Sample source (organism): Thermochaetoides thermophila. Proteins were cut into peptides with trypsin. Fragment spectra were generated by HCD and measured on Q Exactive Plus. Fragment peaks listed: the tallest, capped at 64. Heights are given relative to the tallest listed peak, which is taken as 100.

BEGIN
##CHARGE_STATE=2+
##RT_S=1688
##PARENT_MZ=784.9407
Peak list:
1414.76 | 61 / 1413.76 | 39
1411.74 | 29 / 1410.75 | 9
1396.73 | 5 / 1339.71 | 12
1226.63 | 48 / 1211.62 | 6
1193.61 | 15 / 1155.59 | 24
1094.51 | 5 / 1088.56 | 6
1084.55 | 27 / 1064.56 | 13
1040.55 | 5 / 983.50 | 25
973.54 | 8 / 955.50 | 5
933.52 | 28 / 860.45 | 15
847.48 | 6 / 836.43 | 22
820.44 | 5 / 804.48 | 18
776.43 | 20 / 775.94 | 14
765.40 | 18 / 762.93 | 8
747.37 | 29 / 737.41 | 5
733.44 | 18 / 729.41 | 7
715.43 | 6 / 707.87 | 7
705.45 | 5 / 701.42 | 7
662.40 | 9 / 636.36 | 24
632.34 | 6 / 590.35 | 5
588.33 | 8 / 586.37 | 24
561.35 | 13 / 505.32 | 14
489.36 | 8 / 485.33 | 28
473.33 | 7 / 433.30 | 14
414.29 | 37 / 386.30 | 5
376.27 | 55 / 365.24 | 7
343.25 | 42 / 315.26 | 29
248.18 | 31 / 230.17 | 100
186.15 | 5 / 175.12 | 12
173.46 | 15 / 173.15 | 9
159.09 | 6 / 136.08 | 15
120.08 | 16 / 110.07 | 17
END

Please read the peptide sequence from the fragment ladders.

With m/z 784.9407 and charge 2+, the precursor has a neutral mass of 1567.867 Da.

The y series goes from the C-terminus, and its starting value is water plus a proton (19.018):
y1 376.27: +357.25 = K(+229.16)
y2 505.32: +129.05 = E
y3 636.36: +131.04 = M
y4 765.40: +129.04 = E
y5 836.43: +71.03 = A
y6 983.50: +147.07 = F
y7 1084.55: +101.05 = T
y8 1155.59: +71.04 = A
y9 1226.63: +71.04 = A
Gap between the last y ion and the whole peptide (MH+): 342.24 = L/I with the terminal +229.16

Here is the b series, read from the N-terminus and starting from a proton (1.007):
b1 343.25: +342.24 = L/I with the terminal +229.16
b2 414.29: +71.04 = A
b3 485.33: +71.04 = A
b4 586.37: +101.04 = T
b5 733.44: +147.07 = F
b6 804.48: +71.04 = A
b7 933.52: +129.04 = E
b8 1064.56: +131.04 = M
b9 1193.61: +129.05 = E
From: last b ion; to: whole peptide (MH+ - H2O); difference: 357.25 = K(+229.16)

With a calculated mass of 1567.869 Da, [TMT6plex]-IAATFAEMEK[TMT6plex] is the matched peptide. Caveat: nothing in these steps tells L from I.

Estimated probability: 99%
Ion assignments:
120.08	F immonium
230.17	whole tag
315.26	a1
343.25	b1
376.27	y1
386.30	a2
414.29	b2
485.33	b3
505.32	y2
586.37	b4
636.36	y3
705.45	a5
715.43	b5-H2O
733.44	b5
765.40	y4
775.94	precursor-H2O++
776.43	precursor-H2O++ M+1
804.48	b6
836.43	y5
933.52	b7
983.50	y6
1064.56	b8
1084.55	y7
1155.59	y8
1193.61	b9
1226.63	y9